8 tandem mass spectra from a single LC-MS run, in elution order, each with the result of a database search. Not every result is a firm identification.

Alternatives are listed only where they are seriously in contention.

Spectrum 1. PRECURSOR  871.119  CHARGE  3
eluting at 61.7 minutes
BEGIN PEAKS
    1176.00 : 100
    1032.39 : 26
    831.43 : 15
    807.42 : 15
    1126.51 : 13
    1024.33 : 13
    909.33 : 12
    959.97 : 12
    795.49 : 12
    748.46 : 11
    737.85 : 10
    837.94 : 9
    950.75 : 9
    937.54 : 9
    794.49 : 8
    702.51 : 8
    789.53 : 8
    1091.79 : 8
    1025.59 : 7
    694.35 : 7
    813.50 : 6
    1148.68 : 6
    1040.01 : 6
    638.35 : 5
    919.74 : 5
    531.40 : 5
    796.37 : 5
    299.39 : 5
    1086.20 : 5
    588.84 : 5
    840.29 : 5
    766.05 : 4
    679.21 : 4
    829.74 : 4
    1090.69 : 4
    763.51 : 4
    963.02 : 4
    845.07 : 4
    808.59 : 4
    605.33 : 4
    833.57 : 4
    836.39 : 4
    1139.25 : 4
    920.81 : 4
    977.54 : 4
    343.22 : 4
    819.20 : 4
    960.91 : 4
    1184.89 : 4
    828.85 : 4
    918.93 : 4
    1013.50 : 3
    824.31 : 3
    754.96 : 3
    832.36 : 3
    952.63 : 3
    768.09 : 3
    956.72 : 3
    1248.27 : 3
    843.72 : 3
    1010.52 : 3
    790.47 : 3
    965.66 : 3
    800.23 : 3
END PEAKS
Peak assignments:
m/z 343.22: y3+ +VPK
m/z 531.40: y5+ +ST
m/z 694.35: y6+ +Y
m/z 795.49: y7+ +T
m/z 937.54: y9+ +AA
m/z 807.42: b9+
m/z 977.54: b11+ +P(+15.99)G
m/z 1090.69: b12+ +L
m/z 638.35: b14++ +NA
m/z 702.51: b16++ +AG
m/z 737.85: b17++ +A
m/z 794.49: b18++ +I
m/z 909.33: b21++ +SAA
m/z 959.97: b22++ +T
m/z 1091.79: y24-H2O++
m/z 950.75: b22-H2O++
m/z 1176.00: b26-H2O++
m/z 796.37: y7+ M+1
m/z 808.59: b9+ M+1
Peptide: QGLP(+15.99)GPP(+15.99)GAP(+15.99)GLNAAGAISAATYSTVPK, probability 35%
Precursor neutral mass: 2610.335 Da

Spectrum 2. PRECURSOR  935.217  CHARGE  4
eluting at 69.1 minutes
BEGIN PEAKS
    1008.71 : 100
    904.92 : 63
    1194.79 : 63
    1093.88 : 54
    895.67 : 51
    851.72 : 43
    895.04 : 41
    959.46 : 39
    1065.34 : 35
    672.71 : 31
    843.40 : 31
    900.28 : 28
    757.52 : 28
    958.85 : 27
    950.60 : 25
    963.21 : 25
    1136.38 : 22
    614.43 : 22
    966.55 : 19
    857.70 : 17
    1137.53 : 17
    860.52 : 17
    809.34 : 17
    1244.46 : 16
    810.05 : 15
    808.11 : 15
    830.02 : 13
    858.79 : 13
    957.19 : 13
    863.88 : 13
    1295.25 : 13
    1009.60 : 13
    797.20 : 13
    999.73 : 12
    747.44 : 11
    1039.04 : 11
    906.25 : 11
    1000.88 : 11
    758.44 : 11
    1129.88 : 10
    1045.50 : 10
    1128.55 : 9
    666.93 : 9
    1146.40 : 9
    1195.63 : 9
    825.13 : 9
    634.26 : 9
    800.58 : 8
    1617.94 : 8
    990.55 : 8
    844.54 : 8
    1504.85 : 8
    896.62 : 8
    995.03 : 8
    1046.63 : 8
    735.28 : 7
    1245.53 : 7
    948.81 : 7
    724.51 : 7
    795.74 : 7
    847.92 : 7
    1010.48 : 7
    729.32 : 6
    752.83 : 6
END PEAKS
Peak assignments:
m/z 634.26: b5+
m/z 747.44: b6+ +L
m/z 860.52: b7+ +L
m/z 1045.50: b9+ +GQ
m/z 724.51: b13++
m/z 1504.85: b14+ +G
m/z 752.83: b14++
m/z 1617.94: b15+ +I
m/z 966.55: b18++ +VQS
m/z 729.32: b6-H2O+
m/z 843.40: b7-NH3+
m/z 1128.55: b10-H2O+ or y30+++
m/z 1146.40: y20++ or b10+
m/z 844.54: b7-NH3+ M+1
m/z 1046.63: b9+ M+1
Peptide: LNQYDLLGQTVDSGIVQSSTGEYVVMTTH(+57.02)FHLK, probability 10%; LNQYDLLGQTVDSGIVQSSTGEYVVMTTHFH(+57.02)LK, probability 10%; LNQYDLLGQTVDSGIVQSSTGEYVVM(+57.02)TTHFHLK, probability 10%; LNQYDLLGQTVDSGIVQSSTGE(+57.02)YVVMTTHFHLK, probability 5%
Precursor neutral mass: 3736.839 Da

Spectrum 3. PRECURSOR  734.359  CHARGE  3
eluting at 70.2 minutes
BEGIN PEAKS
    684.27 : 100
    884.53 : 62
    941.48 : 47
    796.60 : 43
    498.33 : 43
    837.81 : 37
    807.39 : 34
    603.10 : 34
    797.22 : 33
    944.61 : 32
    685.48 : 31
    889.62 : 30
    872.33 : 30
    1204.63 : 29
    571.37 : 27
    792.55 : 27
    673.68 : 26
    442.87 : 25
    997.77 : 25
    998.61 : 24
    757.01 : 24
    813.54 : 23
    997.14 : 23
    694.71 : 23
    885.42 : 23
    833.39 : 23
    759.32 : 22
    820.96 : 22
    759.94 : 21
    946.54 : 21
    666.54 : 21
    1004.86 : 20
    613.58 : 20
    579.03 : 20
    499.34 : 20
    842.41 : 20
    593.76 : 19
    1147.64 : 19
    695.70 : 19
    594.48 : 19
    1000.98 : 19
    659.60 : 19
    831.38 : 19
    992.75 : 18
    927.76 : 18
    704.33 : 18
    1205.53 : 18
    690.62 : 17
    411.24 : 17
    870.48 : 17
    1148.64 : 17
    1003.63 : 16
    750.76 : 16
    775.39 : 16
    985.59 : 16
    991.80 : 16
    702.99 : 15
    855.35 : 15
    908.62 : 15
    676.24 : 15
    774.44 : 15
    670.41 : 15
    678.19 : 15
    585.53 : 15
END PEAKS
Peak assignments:
m/z 411.24: y3+ +YTK
m/z 498.33: y4+ +S
m/z 684.27: y5+ +E(+57.02)
m/z 831.38: y6+ +F
m/z 946.54: y7+ +D
m/z 1003.63: y8+ +G
m/z 1204.63: y10+ +SN
m/z 603.10: y10++
m/z 659.60: y11++ +I
m/z 872.33: y15++
m/z 1000.98: y17++ +EQ
m/z 571.37: b5+
m/z 813.54: b7+ +IE
m/z 884.53: b8+ +A
m/z 997.77: b9+ +I
m/z 759.32: y13++ or b14++
m/z 885.42: b8+ M+1
m/z 1205.53: y10+ M+1
Peptide: VTEQLIEAISNGDFE(+57.02)SYTK, probability 40%; VTEQLIEAISNGD(+57.02)FESYTK, probability 35%
Precursor neutral mass: 2200.055 Da

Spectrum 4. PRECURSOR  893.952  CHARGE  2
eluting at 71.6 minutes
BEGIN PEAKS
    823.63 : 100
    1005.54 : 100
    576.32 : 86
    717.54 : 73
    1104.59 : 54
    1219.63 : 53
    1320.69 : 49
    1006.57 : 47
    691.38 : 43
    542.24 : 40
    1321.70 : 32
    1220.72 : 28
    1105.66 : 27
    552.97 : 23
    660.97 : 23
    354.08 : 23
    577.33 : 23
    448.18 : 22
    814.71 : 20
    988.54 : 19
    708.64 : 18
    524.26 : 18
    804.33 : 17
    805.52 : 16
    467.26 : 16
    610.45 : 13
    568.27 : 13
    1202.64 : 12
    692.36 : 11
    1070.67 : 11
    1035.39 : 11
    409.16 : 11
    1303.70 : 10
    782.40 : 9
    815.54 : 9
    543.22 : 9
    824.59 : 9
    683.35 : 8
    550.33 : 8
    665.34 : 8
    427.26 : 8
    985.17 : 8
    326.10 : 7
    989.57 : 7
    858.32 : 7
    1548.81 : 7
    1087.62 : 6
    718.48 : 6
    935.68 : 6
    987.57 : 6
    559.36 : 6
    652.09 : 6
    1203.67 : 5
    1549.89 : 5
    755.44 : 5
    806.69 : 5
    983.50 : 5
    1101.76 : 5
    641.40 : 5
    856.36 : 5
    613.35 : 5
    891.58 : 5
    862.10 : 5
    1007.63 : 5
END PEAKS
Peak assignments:
m/z 448.18: y3+ +WSR
m/z 576.32: y4+ +K
m/z 691.38: y5+ +D
m/z 804.33: y6+ +I
m/z 891.58: y7+ +S
m/z 1005.54: y8+ +N
m/z 1104.59: y9+ +V
m/z 552.97: y9++
m/z 1219.63: y10+ +D
m/z 610.45: y10++
m/z 1320.69: y11+ +T
m/z 660.97: y11++
m/z 717.54: y12++ +L
m/z 1548.81: y13+ +D
m/z 823.63: y14++ +P
m/z 354.08: b3+ +(+27.99)-IPD
m/z 467.26: b4+ +L
m/z 568.27: b5+ +T
m/z 683.35: b6+ +D
m/z 782.40: b7+ +V
m/z 983.50: b9+ +NS
m/z 559.36: y4-NH3+
m/z 987.57: y8-H2O+
m/z 988.54: y8-NH3+
m/z 1087.62: y9-NH3+
m/z 1202.64: y10-NH3+
m/z 1303.70: y11-NH3+
m/z 550.33: b5-H2O+
m/z 665.34: b6-H2O+
m/z 326.10: a3+
m/z 577.33: y4+ M+1
m/z 692.36: y5+ M+1
m/z 989.57: y8-NH3+ M+1
m/z 1006.57: y8+ M+1
m/z 1105.66: y9+ M+1
m/z 1203.67: y10-NH3+ M+1
m/z 1220.72: y10+ M+1
m/z 1321.70: y11+ M+1
m/z 1549.89: y13+ M+1
Peptide: (+27.99)-IPDLTDVNSIDKWSR, probability 90%
Molecular formula: C78H123N21O27; Precursor neutral mass: 1785.889 Da; Stretches of unproven order: W13-R15

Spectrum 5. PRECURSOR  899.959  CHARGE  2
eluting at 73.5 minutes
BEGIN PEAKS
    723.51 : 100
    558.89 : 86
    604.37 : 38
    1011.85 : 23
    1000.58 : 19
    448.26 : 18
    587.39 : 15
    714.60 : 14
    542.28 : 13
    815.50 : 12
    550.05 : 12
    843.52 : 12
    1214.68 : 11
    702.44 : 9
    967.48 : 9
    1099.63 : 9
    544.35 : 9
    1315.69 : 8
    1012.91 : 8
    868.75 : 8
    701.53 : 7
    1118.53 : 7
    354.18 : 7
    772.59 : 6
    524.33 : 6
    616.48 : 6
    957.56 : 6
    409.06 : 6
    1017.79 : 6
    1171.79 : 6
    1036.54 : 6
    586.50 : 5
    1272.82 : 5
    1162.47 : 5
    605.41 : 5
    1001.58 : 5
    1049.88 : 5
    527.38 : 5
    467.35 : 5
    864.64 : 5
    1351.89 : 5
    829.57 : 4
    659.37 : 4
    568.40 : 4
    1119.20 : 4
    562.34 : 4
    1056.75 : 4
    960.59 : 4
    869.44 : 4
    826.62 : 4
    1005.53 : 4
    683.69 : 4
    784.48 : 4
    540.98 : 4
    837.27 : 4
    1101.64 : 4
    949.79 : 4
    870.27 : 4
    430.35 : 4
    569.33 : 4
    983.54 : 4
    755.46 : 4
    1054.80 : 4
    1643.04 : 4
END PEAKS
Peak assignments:
m/z 448.26: y3+ +WSR
m/z 604.37: y4+ +R
m/z 558.89: y9++
m/z 616.48: y10++ +D
m/z 723.51: y12++ +LT
m/z 829.57: y14++ +PD
m/z 354.18: b3+ +(+27.99)-IPD
m/z 467.35: b4+ +L
m/z 568.40: b5+ +T
m/z 967.48: b9+
m/z 1351.89: b12+ +IDR
m/z 430.35: y3-H2O+
m/z 587.39: y4-NH3+
m/z 702.44: y5-NH3+
m/z 815.50: y6-NH3+
m/z 1000.58: y8-NH3+
m/z 1099.63: y9-NH3+
m/z 1214.68: y10-NH3+
m/z 1315.69: y11-NH3+
m/z 714.60: y12-H2O++
m/z 550.05: y9-H2O++ or b5-H2O+
m/z 605.41: y4+ M+1
m/z 1001.58: y8-NH3+ M+1
Peptide: (+27.99)-IPDLTDVNAIDRWSR, probability 90%
Molecular formula: C78H123N23O26; Precursor neutral mass: 1797.903 Da; Stretches of unproven order: P2-D3, V7-A9, I10-D11, W13-R15

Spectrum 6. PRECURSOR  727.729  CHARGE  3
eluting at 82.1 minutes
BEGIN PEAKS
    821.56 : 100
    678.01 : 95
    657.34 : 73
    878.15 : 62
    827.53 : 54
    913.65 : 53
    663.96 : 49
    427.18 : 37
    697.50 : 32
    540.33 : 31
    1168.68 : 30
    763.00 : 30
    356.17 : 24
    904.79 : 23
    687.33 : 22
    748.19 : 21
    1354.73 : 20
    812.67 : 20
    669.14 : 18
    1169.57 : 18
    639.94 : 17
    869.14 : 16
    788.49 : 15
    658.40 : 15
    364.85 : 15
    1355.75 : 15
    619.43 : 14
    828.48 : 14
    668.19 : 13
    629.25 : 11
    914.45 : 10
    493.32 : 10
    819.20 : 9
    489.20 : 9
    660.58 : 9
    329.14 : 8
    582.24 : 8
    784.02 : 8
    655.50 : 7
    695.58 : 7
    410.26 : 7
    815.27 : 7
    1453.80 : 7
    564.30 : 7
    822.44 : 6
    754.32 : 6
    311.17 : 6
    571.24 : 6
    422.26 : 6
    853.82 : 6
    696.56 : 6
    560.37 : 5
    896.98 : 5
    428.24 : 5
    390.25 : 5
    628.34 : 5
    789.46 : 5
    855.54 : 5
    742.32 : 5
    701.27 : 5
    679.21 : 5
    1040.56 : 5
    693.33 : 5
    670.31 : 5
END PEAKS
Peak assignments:
m/z 390.25: y4+
m/z 489.20: y5+ +V
m/z 560.37: y6+ +A
m/z 657.34: y7+ +P
m/z 329.14: y7++
m/z 364.85: y8++ +A
m/z 827.53: y9+ +V
m/z 571.24: y11++ +QW
m/z 639.94: y12++ +H
m/z 697.50: y13++ +D
m/z 748.19: y14++ +T
m/z 821.56: y15++ +F
m/z 878.15: y16++ +L
m/z 913.65: y17++ +A
m/z 356.17: b3+ +(+27.99)-TLL
m/z 540.33: b5+ +AL
m/z 687.33: b6+ +F
m/z 788.49: b7+ +T
m/z 1040.56: b9+ +DH
m/z 1168.68: b10+ +Q
m/z 1354.73: b11+ +W
m/z 678.01: b11++
m/z 1453.80: b12+ +V
m/z 763.00: b13++ +A
m/z 869.14: y16-H2O++
m/z 427.18: b4+ or y12+++
m/z 658.40: y7+ M+1
m/z 789.46: b7+ M+1
m/z 828.48: y9+ M+1
m/z 1169.57: b10+ M+1
m/z 1355.75: b11+ M+1
Peptide: (+27.99)-TLLALFTDHQWVAPAVATAK, probability 90%
Molecular formula: C102H157N25O28; Precursor neutral mass: 2180.165 Da; Stretches of unproven order: T1-L3, A17-K20

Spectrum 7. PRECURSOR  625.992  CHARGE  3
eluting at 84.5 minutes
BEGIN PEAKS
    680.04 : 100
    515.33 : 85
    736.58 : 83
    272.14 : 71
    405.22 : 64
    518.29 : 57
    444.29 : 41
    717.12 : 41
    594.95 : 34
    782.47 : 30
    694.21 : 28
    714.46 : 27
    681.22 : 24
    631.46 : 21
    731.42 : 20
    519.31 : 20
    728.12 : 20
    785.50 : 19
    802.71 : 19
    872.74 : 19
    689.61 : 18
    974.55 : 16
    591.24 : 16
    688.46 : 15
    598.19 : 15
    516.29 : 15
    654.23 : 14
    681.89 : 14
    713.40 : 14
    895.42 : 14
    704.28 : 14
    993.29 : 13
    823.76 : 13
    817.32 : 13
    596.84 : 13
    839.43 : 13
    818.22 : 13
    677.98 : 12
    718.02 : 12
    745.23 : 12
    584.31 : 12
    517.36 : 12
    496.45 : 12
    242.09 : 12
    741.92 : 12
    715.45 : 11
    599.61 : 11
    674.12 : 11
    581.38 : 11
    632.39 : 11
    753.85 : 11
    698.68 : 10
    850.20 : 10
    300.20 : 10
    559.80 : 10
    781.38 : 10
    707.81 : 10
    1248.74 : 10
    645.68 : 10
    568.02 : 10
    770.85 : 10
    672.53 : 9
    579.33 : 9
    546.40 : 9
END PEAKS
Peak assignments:
m/z 272.14: y2+ +PR
m/z 444.29: y4+ +GD
m/z 515.33: y5+ +A
m/z 594.95: y11++
m/z 680.04: y13++ +LG
m/z 736.58: y14++ +I
m/z 242.09: b3+ +(+27.99)-VGG
m/z 405.22: b4+ +Y
m/z 518.29: b5+ +I
m/z 631.46: b6+ +L
m/z 688.46: b7+ +G
m/z 1248.74: b12+
m/z 717.12: b14++ +IA
m/z 672.53: b13-H2O++
m/z 516.29: y5+ M+1
m/z 519.31: b5+ M+1
m/z 632.39: b6+ M+1
Peptide: (+27.99)-VGGYILGEFGNLIAGDPR, probability 90%
Molecular formula: C85H130N22O26; Precursor neutral mass: 1874.954 Da; Stretches of unproven order: V1-G3, E8-L12, G15-D16, P17-R18

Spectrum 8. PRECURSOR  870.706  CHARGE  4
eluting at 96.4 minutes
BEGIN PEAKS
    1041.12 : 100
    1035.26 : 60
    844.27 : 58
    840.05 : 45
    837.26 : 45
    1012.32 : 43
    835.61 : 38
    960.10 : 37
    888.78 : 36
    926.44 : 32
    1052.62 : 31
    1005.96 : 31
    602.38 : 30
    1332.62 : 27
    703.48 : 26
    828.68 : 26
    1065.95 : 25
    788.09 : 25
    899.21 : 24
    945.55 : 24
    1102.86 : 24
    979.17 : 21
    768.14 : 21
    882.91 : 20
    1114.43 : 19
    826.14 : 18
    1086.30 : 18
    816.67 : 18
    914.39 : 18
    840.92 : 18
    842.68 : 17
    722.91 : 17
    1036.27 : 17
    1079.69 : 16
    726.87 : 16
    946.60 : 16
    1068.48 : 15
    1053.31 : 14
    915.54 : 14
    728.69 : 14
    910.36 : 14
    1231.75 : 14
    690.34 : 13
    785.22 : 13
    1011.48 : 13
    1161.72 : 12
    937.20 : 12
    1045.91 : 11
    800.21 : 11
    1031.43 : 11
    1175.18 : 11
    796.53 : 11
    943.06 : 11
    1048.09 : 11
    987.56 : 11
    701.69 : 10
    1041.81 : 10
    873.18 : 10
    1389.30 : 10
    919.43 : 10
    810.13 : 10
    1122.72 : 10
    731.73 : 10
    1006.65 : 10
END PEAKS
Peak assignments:
m/z 602.38: y6+
m/z 703.48: y7+ +T
m/z 888.78: y17++
m/z 1065.95: y20++ +LEI
m/z 1161.72: b11+
m/z 796.53: b15++
m/z 1052.62: b19++
m/z 1175.18: b22++ +TSG
m/z 1389.30: b26++
m/z 926.44: b26+++
m/z 1012.32: b29+++ +TGV
m/z 690.34: b7-NH3+
m/z 1332.62: b25++ or b13-NH3+
Peptide: VQVDAHGN(+0.98)ILLSTLEIRNETSGSEVLTGVSDPK, probability 40%; VQ(+0.98)VDAHGNILLSTLEIRNETSGSEVLTGVSDPK, probability 35%; VQVDAHGNILLSTLEIRNETSGSEVLTGVSDPK selected as M+1, probability 10%
Precursor neutral mass: 3478.795 Da

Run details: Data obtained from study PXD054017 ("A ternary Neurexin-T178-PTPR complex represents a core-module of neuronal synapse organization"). The study's record names Mus musculus and Rattus norvegicus. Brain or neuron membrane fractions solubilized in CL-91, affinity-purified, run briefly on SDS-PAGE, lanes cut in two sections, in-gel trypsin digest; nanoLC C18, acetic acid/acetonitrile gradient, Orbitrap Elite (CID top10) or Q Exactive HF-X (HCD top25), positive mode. The sample: material: brain membrane fraction; treatment: affinity purification with anti-GBRA1; method: Orbitrap Elite, CID top10. Digestion of the proteins employed trypsin. Fragments were measured at unit resolution, so match them within 0.5 m/z.